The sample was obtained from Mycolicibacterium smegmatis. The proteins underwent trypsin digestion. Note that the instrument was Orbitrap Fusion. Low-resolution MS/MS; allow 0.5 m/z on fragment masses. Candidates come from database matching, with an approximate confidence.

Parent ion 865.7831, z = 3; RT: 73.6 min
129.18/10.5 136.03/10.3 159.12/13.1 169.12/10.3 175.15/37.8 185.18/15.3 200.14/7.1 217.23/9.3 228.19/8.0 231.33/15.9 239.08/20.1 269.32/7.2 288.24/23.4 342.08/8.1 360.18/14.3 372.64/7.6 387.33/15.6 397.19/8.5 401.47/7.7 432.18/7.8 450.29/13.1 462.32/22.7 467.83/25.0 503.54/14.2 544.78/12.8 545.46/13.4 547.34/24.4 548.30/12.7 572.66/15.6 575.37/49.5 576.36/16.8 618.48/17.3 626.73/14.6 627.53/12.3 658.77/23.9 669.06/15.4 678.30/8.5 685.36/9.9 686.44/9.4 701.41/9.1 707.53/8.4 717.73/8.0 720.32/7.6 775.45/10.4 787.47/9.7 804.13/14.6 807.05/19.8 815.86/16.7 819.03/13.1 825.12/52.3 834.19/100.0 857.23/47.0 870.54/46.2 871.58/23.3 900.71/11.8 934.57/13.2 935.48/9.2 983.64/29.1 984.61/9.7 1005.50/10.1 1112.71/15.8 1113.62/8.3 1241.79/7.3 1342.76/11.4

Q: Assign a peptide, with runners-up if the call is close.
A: RAPHLPFDATM(ox)TEELGQNALVIR (prob. 99%)

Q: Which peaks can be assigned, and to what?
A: 129.18: a1, 175.15: y1, 200.14: a2, 228.19: b2, 288.24: y2, 387.33: y3, 401.47: b7-H2O++, 462.32: b4, 467.83: b8++, 503.54: b9++, 547.34: a5, 575.37: b5, 576.36: b5 13C, 618.48: b11-H2O++, 669.06: b12-H2O++, 685.36: y6, 807.05: b14++, 870.54: y8, 871.58: y8 13C, 934.57: b8, 935.48: b8 13C, 983.64: y9, 984.61: y9 13C, 1005.50: b9, 1112.71: y10, 1113.62: y10 13C, 1241.79: y11, 1342.76: y12

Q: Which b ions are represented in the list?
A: b2, b4, b5, b8, b9 and b14.

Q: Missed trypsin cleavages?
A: 1 found, after R1.